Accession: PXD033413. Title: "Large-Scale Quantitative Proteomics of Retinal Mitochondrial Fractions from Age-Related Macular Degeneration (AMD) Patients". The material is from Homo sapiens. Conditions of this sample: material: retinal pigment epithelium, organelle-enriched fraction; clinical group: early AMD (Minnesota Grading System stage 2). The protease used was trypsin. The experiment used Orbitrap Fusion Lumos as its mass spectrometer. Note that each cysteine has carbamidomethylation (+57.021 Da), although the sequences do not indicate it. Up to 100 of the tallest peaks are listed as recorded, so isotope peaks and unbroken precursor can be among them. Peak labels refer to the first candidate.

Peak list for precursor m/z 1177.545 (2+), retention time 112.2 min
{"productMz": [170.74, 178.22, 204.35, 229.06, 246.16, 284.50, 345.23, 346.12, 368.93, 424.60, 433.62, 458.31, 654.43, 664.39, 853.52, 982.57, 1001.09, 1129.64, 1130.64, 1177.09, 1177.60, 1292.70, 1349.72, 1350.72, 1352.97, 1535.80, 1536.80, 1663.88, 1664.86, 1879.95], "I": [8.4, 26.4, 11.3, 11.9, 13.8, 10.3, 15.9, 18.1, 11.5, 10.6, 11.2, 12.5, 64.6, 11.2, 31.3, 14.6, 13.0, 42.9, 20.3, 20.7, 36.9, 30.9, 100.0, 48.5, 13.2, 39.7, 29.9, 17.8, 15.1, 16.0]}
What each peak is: y(2) 246.16, y(3) 345.23, y(4) 458.31, y(6) 654.43, y(8) 853.52, y(9) 982.57, y(10) 1129.64, y(11) 1292.70, y(12) 1349.72, y(13) 1535.80, y(14) 1663.88, y(16) 1879.95, int CGQ 346.12, y(10) isotope 1130.64, y(12) isotope 1350.72, y(13) isotope 1536.80
Top candidate: ECGQTDQWGYFEAQPVLVAR
ID confidence: 0.99
PTMs: only the fixed ones
Formula: C104H152N28O33S
Calculated monoisotopic mass: 2353.0797 Da
Share of listed intensity explained: 71%
Cleavages seen: 12 of 19
Taxon: Homo sapiens
Measured neutral mass: 2353.075 Da
Residues the ladder does not order: E1-Q4, T5-D6, A13-Q14, P15-V16, A19-R20